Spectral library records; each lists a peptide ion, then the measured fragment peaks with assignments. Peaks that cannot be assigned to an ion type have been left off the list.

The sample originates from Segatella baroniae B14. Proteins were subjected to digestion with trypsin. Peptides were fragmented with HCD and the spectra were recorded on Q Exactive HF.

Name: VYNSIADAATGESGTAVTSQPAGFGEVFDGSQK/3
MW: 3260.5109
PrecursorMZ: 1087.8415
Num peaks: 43
226.118 33 internal QP
235.144 48 a2
263.139 44 b2
317.145 38 internal TSQ
377.182 46 b3
419.227 136 y4
446.202 86 b4-H2O
464.214 72 b4
534.252 287 y5
549.306 43 a5
559.282 90 b5-H2O
577.299 60 b5
630.325 47 b6-H2O
631.314 33 b6-NH3
648.337 38 b6
664.298 33 y6-NH3
669.820 204 y13(2+)
681.320 262 y6
746.342 65 b7-NH3
763.365 50 b7
780.390 128 y7
816.385 42 b8-H2O
817.376 55 b8-NH3
834.398 62 b8
887.427 39 b9-H2O
888.415 47 b9-NH3
905.438 66 b9
909.432 51 y8
966.452 263 y9
988.475 34 b10-H2O
1006.483 42 b10
1113.520 90 y10
1170.542 246 y11
1174.530 32 b12-H2O
1192.539 58 b12
1241.579 90 y12
1320.621 99 y13-H2O
1338.632 999 y13
1449.667 87 y14-NH3
1490.680 34 b16-H2O
1553.725 98 y15
1654.771 133 y16
1753.836 35 y17
Estimated confidence: confident

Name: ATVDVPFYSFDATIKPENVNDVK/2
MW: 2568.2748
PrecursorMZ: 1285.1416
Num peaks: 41
215.102 57 internal VD
217.133 59 internal PF-CO
245.128 97 internal PF
246.181 125 y2
254.149 122 b3-H2O
316.149 109 internal TVD
369.175 199 b4-H2O
387.186 636 b4
408.191 102 internal PFY
415.220 35 internal TVDV
458.261 140 a5
468.244 178 b5-H2O
475.249 91 y4
486.255 161 b5
495.223 66 internal PFYS
574.320 37 y5
669.282 76 internal PENVND
688.362 85 y6
757.317 172 internal PFYSFD
893.433 37 b8
896.445 84 y8-H2O
897.436 74 y8-NH3
914.455 833 y8
1033.514 56 y18-H2O(2+)
1034.010 79 y18-NH3(2+)
1042.528 999 y18(2+)
1083.542 39 y19-NH3(2+)
1092.056 115 y19(2+)
1149.578 39 y20(2+)
1155.634 128 y10
1256.681 152 y11
1276.635 54 precursor-NH3(2+)
1327.719 263 y12
1442.746 158 y13
1589.816 135 y14
1659.827 35 y15-NH3
1676.846 274 y15
1986.987 68 y17
2066.017 66 y18-H2O
2067.009 103 y18-NH3
2084.026 696 y18
Estimated confidence: confident

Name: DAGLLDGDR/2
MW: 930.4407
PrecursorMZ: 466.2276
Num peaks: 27
86.097 806 immonium L/I
88.040 90 a1
112.087 48 immonium R-NH3
143.118 254 internal GL-CO
158.092 64 y1-NH3
159.076 881 a2
171.113 82 internal GL
175.119 383 y1
187.071 634 b2
201.123 38 internal LD-CO
226.082 27 b3-H2O
229.118 33 internal LD
242.150 31 internal AGL
244.093 946 b3
273.120 26 y2-NH3
288.139 30 y5(2+)
329.183 144 a4
330.142 42 y3-NH3
347.167 749 y3
357.176 106 b4
445.168 45 y4-NH3
462.194 536 y4
557.273 25 y5-H2O
558.251 34 y5-NH3
575.278 999 y5
688.362 116 y6
745.383 421 y7
Estimated confidence: confident

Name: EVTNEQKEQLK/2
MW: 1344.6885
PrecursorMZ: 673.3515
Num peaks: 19
129.103 307 y1-H2O
130.087 165 y1-NH3
147.113 475 y1
201.123 940 a2
216.097 159 internal TN
229.119 265 b2
260.199 138 y2
312.155 143 b3-H2O
499.289 141 y4-H2O
508.776 265 y8(2+)
517.298 217 y4
550.784 165 y9-NH3(2+)
559.297 999 y9(2+)
608.831 196 y10(2+)
645.385 211 y5
664.346 658 precursor-H2O(2+)
902.499 305 y7
1016.551 280 y8
1117.584 482 y9
Estimated confidence: confident